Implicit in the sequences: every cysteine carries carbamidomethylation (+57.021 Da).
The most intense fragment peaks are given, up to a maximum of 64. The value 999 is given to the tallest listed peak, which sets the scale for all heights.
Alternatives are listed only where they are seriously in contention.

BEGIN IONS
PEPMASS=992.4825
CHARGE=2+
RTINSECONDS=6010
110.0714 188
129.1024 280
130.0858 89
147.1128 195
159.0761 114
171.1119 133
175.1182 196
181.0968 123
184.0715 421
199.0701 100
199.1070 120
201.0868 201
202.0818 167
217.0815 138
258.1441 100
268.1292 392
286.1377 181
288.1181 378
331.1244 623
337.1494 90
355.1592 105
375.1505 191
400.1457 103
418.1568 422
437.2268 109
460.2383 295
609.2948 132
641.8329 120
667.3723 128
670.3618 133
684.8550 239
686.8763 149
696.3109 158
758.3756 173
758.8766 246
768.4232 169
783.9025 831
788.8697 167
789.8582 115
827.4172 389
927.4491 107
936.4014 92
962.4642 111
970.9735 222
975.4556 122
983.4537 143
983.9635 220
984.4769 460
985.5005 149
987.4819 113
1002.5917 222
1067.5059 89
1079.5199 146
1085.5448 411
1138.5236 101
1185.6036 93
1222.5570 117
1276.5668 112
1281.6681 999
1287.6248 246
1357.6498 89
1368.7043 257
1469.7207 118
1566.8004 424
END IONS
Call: (+43.01)-SAESPTSPVTSETGSTFKK
Estimated confidence: 0.99
Mods: carbamylation on the N-terminus
Chemical formula: C83H134N22O34
Precursor error: +3.6 ppm
Intensity explained: 62%
Bond coverage: 10 of 18
Taxon: Homo sapiens
Explained peaks: 147.1128 is y1; 667.3723 is y6; 768.4232 is y7; 1085.5448 is y10; 1281.6681 is y12; 1368.7043 is y13; 684.8550 is y13++; 1566.8004 is y15; 783.9025 is y15++; 827.4172 is y16++; 927.4491 is y18++; 202.0818 is b2; 331.1244 is b3; 418.1568 is b4; 129.1024 is y1-H2O; 130.0858 is y1-NH3; 184.0715 is b2-H2O; 400.1457 is b4-H2O; 983.9635 is precursor-NH3++; 159.0761 is int(TG); 171.1119 is int(PT-CO); 181.0968 is int(PT-H2O); 199.0701 is int(ES-H2O); 199.1070 is int(PT); 201.0868 is int(AE); 217.0815 is int(ES); 268.1292 is int(SPT-H2O); 286.1377 is int(SPT); 288.1181 is int(AES); 375.1505 is int(SETG)

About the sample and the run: The sample material stems from Homo sapiens. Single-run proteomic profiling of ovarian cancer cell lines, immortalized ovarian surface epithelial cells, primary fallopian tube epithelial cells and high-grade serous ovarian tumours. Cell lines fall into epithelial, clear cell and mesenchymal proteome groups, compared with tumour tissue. Sample details: material: cell line; strain: KURAMOCHI. The protease used was trypsin. Fragmentation = HCD.